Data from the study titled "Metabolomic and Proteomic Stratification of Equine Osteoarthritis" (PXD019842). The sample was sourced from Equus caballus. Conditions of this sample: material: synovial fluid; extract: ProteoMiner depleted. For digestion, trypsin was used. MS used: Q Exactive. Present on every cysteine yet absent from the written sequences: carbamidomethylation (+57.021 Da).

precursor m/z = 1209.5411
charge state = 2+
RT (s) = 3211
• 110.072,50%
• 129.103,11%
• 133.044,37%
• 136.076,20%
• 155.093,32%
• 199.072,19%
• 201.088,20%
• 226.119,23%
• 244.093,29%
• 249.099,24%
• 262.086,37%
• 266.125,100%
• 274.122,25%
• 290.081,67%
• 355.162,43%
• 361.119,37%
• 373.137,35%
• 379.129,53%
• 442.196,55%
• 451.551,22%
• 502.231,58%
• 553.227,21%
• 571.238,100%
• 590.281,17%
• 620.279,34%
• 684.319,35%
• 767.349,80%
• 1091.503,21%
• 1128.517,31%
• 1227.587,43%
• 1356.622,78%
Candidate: HQPQEFPTYVEPTNEEICEA
Probability: 90%
Alternatives: none close
Formula: C105H152N26O38S
Explained intensity: 90%
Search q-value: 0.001
Source protein: Vitamin D-binding protein (GC, F6T0P6)
Organism: Equus caballus
Cleavage: one end was not made by the enzyme
Annotation: 110.072 [Imm-H], 133.044 [Imm-C(cam)], 136.076 [Imm-Y], 201.088 [y2-H2O], 226.119 [int(QP)], 244.093 [int(NE)], 249.099 [b2-NH3], 262.086 [int(CE-CO)], 266.125 [b2], 274.122 [int(IC)], 290.081 [int(CE)], 355.162 [int(PQE)], 361.119 [y3-H2O], 373.137 [int(NEE)], 379.129 [y3], 442.196 [int(EPTN)], 502.231 [int(PQEF)], 571.238 [int(PTNEE)], 590.281 [int(PTYVE)], 620.279 [b5], 684.319 [int(PTNEEI)], 767.349 [b6], 1128.517 [b9], 1227.587 [b10], 1356.622 [b11]